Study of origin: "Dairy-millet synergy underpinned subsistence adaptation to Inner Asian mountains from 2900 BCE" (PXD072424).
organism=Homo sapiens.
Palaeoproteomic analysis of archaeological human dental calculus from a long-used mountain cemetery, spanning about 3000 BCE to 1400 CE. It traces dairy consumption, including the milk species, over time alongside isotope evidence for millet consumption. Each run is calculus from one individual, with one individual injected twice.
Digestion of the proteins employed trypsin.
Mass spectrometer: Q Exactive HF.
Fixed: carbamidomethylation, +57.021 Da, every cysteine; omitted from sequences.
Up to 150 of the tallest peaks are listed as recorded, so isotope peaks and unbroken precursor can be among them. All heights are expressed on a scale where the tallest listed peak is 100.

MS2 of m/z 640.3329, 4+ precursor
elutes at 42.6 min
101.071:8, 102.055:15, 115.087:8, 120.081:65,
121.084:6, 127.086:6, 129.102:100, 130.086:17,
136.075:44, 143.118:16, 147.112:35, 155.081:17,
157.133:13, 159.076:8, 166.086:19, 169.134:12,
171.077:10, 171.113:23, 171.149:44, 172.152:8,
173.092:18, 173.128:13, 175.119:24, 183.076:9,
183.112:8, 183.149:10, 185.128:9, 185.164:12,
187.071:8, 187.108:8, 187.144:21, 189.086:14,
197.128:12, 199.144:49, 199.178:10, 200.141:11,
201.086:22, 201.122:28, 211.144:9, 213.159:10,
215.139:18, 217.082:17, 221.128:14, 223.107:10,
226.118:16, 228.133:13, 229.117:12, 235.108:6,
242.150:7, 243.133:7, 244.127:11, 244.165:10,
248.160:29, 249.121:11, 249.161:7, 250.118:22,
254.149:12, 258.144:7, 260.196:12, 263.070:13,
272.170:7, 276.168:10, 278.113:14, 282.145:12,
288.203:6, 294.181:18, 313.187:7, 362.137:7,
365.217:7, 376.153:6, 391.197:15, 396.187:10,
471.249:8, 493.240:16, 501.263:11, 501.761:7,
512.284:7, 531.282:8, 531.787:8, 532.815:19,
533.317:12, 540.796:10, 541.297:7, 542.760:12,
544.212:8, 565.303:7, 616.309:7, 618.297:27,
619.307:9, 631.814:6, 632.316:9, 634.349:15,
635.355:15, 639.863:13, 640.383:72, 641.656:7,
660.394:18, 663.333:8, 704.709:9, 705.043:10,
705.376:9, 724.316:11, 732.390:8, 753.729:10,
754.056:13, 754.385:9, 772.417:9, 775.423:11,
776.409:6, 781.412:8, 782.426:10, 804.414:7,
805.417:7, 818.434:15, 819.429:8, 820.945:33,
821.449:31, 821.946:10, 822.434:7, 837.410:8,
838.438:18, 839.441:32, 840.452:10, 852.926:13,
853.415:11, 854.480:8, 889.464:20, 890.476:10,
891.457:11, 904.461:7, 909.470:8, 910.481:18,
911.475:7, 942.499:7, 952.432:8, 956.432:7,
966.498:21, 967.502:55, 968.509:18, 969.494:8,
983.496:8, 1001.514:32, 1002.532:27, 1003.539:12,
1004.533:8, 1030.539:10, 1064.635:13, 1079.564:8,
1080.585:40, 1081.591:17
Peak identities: 147.112 is y1 +K | 248.160 is y2 +T | 660.394 is y6 | 775.423 is y7 +N(deam) | 904.461 is y8 +E | 1001.514 is y9 +P | 501.263 is y9^2 | 565.303 is y10^2 +K | 772.417 is y14^2 | 820.945 is y15^2 +P | 942.499 is y17^2 +N(deam)K | 704.709 is y19^3 +DI | 753.729 is y20^3 +M(ox) | 201.086 is b2 +EA | 129.102 is y1-18 | 130.086 is y1-17 | 983.496 is y9-18 | 183.076 is b2-18 | 282.145 is b3-18 | 544.212 is b5-18 | 102.055 is a1 | 173.092 is a2 | 362.137 is internal-VM(ox)D | 365.217 is internal-PGPL | 376.153 is internal-M(ox)DI | 512.284 is internal-PGPLF | 640.383 is internal-PGPLFK | 120.081 is F immonium | 121.084 is F immonium 13C | 249.161 is y2 13C | 501.761 is y9^2 13C | 705.043 is y19^3 13C | 705.376 is y19^3 13C2 | 821.449 is y15^2 13C | 821.946 is y15^2 13C2
First choice: EAVM(ox)DIN(deam)KPGPLFKPEN(deam)GLLETK (fair, 70%); EAVMDIN(deam)KP(ox)GPLFKPEN(deam)GLLETK (speculative, 10%); EAVM(ox)DINKPGPLFKPEN(deam)GLLETK via the M+1 peak (speculative, 5%); something else (speculative, 15%)
Taxon: Homo sapiens